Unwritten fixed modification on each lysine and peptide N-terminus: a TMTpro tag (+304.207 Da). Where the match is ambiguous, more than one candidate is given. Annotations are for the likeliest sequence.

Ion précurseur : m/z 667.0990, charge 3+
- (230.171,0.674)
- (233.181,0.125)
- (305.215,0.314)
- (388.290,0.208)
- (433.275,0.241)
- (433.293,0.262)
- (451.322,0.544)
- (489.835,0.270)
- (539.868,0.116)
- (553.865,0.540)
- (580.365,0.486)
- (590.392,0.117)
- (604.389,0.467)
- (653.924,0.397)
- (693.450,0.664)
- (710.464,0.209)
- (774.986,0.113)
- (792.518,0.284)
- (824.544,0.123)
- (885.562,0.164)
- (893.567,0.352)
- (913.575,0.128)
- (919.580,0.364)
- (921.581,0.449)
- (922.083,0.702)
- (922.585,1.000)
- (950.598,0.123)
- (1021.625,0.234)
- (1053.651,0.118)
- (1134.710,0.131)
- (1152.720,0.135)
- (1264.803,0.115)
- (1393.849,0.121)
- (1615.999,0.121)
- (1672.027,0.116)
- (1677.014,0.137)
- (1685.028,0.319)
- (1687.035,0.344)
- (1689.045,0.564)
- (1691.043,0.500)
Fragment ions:
693.450: y3
451.322: y1
553.865: b4^2
580.365: y2
604.389: b5^2
653.924: b6^2
893.567: y5
305.215: tag ion
792.518: y4
489.835: b3^2
433.293: b2^2
433.275: b1
1021.625: y6
710.464: b7^2
1134.710: y7
774.986: b8^2
Peptide candidates:
1) QKLQTVLEK | high
Mods: only the fixed ones; Calculated mass: 1998.2659 Da; From protein: Alpha-parvin (Parva, Q9EPC1)

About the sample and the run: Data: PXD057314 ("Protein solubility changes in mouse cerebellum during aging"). The sample originates from Mus musculus. Conditions of this sample: run type: fraction series; material: cerebellum; fraction: 30. Digestion protease: trypsin. Mass spectrometer Orbitrap Exploris 480, fragmentation HCD.